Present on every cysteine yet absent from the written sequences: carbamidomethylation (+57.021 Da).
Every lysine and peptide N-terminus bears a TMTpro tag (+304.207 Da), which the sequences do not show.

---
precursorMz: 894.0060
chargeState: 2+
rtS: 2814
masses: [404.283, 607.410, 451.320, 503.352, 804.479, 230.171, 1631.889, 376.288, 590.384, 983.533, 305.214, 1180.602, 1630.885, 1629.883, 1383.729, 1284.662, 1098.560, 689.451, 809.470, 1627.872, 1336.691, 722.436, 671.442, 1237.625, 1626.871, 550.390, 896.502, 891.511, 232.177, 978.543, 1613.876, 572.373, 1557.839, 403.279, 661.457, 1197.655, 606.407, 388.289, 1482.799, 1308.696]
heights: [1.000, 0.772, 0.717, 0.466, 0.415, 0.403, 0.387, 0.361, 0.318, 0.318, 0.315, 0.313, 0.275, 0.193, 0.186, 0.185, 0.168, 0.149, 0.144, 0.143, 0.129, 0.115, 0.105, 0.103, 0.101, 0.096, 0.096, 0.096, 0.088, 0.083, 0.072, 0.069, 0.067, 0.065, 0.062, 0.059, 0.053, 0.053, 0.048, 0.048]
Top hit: VVSVDSSSDGVK (prob. 0.99)
PTMs: only the fixed ones; Chemical formula: C64[13C]14H133N15[15N]4O27; Calculated mass: 1785.9969 Da; Mass error: +0.3 ppm; Explained intensity: 77%; Bond coverage: 11 of 11; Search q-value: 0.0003; Residues the ladder does not order: none
Annotation:
mz,ion
451.32,y1
550.39,y2
607.41,y3
722.44,y4
809.47,y5
896.50,y6
983.53,y7
1098.56,y8
1284.66,y10
1383.73,y11
404.28,b1
503.35,b2
590.38,b3
689.45,b4
804.48,b5
891.51,b6
978.54,b7
1180.60,b9
1237.63,b10
1336.69,b11
572.37,b3-H2O
671.44,b4-H2O
376.29,a1
661.46,a4
1308.70,a11
305.21,tag ion

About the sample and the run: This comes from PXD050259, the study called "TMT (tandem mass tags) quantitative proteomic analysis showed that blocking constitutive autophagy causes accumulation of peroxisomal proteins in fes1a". Derived from Arabidopsis thaliana. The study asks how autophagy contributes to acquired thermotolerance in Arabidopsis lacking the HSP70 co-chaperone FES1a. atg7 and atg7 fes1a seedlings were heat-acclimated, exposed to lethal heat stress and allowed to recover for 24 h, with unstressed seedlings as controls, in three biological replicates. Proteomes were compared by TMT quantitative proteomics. Recorded for this sample: material: seedlings; medium: MS solid medium. Digestion: trypsin. Spectra were acquired by HCD fragmentation; the instrument was Q Exactive HF.